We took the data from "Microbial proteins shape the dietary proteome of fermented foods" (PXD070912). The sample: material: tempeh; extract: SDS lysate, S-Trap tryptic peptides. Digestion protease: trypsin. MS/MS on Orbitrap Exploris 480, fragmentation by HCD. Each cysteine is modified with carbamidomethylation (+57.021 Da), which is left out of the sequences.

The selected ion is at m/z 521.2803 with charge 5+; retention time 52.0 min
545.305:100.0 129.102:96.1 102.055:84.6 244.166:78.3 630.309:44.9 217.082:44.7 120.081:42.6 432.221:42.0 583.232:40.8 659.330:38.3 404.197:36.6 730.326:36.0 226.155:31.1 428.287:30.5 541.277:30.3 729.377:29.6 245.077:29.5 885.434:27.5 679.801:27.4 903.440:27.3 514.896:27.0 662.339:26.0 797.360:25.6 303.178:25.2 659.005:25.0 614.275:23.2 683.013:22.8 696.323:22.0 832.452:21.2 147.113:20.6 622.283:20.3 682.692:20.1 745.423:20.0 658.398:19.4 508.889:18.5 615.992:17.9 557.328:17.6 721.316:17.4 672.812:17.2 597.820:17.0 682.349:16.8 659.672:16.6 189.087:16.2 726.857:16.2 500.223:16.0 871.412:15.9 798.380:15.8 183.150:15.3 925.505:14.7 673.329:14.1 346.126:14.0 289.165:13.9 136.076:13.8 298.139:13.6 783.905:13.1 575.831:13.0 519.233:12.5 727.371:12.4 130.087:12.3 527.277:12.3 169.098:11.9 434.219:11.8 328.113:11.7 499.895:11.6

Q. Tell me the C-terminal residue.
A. Lysine (K).

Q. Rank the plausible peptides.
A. MRNPDEKPILEEPKPAEAEALPK - 99%

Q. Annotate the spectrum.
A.
  102.055 imm E
  129.102 y1-H2O+
  130.087 y1-NH3+
  147.113 y1+
  226.155 y2-H2O+
  244.166 y2+
  298.139 internal-PAE
  428.287 y4+
  541.277 b9++
  557.328 y5+
  575.831 y11++
  597.820 b10++
  614.275 b5+
  615.992 b16+++
  659.005 b17+++
  662.339 b11++
  682.692 b18+++
  726.857 b12++
  871.412 b7+
  925.505 y9+

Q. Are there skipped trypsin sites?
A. 1, namely after R2.

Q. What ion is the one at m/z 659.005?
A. The peak at m/z 659.005 is the ion b17+++, which here means the first 17 residues (MRNPDEKPILEEPKPAE), charge 3+.